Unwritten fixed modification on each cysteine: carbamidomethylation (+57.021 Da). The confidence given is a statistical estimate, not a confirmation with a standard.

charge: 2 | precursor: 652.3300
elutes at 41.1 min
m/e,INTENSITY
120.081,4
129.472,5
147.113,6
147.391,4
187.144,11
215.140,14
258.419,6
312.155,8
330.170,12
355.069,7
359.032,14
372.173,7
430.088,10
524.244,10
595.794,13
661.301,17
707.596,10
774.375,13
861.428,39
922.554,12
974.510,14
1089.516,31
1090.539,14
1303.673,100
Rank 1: LTDLSIHDFDK
ID confidence: 0.99
Modified residues: none | Calculated mass: 1302.6456 Da | Precursor error: -0.1 ppm | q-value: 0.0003 | Observed mass: 1302.645 Da
Peak annotations: 120.081 (imm F), 147.113 (y(1)), 187.144 (a(2)), 215.140 (b(2)), 312.155 (b(3)-18), 330.170 (b(3)), 524.244 (y(4)), 595.794 (y(10)^2+), 661.301 (y(5)), 774.375 (y(6)), 861.428 (y(7)), 974.510 (y(8)), 1089.516 (y(9)), 1303.673 (precursor)

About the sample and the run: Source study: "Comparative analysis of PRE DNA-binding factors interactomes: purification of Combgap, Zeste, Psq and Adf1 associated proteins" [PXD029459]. The material is from Drosophila melanogaster. The sample: strain: S2 cells; material: nuclear extract; extract: immunoprecipitation eluate. Protease used: trypsin. Instrument of acquisition: Orbitrap Fusion Lumos.